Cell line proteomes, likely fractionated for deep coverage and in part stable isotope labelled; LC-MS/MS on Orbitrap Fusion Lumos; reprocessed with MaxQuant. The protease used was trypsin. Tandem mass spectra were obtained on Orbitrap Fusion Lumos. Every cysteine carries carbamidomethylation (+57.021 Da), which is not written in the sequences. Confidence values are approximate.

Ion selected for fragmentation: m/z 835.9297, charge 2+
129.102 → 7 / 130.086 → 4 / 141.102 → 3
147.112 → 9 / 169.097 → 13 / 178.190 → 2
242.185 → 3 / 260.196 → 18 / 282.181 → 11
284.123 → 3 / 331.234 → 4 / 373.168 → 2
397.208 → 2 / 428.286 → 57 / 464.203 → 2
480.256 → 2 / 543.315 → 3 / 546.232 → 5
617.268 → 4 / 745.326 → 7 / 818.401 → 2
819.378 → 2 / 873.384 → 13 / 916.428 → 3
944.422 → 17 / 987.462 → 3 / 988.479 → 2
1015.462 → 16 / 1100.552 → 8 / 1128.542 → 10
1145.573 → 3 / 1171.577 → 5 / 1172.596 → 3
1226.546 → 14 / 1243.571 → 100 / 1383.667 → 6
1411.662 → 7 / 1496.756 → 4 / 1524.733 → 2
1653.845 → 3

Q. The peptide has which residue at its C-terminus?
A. Lysine [K].

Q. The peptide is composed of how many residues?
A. 15 residues.

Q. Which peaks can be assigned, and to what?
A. 1243.571 [b_11], 428.286 [y_4], 260.196 [y_2], 944.422 [b_8], 1015.462 [b_9], 1226.546 [b_11-17], 169.097 [internal-PA], 873.384 [b_7], 282.181 [internal-PAL], 1128.542 [b_10], 147.112 [y_1], 1100.552 [a_10], 1411.662 [b_13], 129.102 [y_1-18], 745.326 [b_6], 1383.667 [a_13], 546.232 [b_4], 130.086 [y_1-17], 617.268 [b_5], 1496.756 [a_14], 331.234 [y_3], 284.123 [internal-DPA], 141.102 [internal-PA-28], 543.315 [y_5], 916.428 [a_8], 987.462 [a_9], 242.185 [y_2-18], 464.203 [b_8-17^2+], 397.208 [internal-ALDP], 1524.733 [b_14]

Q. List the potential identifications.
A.
#1 REMEAQQAALDPALK (99%)

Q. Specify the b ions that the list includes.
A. b4, b5, b6, b7, b8, b9, b10, b11, b13 and b14.

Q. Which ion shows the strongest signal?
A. The annotation at m/z 1243.571 is b_11, which stands for the first 11 residues (REMEAQQAALD), charge 1+.

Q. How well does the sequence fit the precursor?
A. The deviation from the calculated m/z of 835.9302 is -0.5 ppm.